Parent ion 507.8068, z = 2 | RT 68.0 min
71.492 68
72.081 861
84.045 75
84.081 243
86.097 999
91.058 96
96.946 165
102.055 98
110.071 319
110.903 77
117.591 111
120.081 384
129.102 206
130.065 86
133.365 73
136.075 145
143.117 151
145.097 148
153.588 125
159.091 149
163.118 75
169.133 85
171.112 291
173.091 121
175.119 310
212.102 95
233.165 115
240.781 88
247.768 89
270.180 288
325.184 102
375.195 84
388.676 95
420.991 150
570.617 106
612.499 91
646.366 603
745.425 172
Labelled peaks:
  175.119 y1
  646.366 y5
  745.425 y6
  171.112 b2
  270.180 b3
  143.117 a2
  212.102 PN internal
  325.184 PNL internal
  72.081 Imm-V
  86.097 Imm-L/I
  120.081 Imm-F
Candidate peptides: {"LGVVPNLFR": "95%"}
PTMs: none
Chemical formula: C48H79N13O11
Theoretical neutral mass: 1013.6022 Da
Precursor mass error: -3.1 ppm
Protein: Putative peroxidase-related enzyme (NITMOv2_4243, A0A0K2GI60)
Protein positions: 27-35
Taxon: Nitrospira moscoviensis
Precursor neutral mass: 1013.599 Da
Order not fixed by the main ion series: L1-G2, P5-F8

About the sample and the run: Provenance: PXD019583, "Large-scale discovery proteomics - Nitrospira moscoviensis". Source organism: Nitrospira moscoviensis. Sample conditions: run type: fraction series; strain: M-1; genome: NZ_CP011801.1; material: cells; medium: NOB mineral salts medium with nitrite; setting: membrane bioreactor, steady state; extract: soluble protein fraction, high pH reversed-phase fractionated; fraction: high pH fraction 8. Digestion protease: trypsin. Spectrometer: Q Exactive.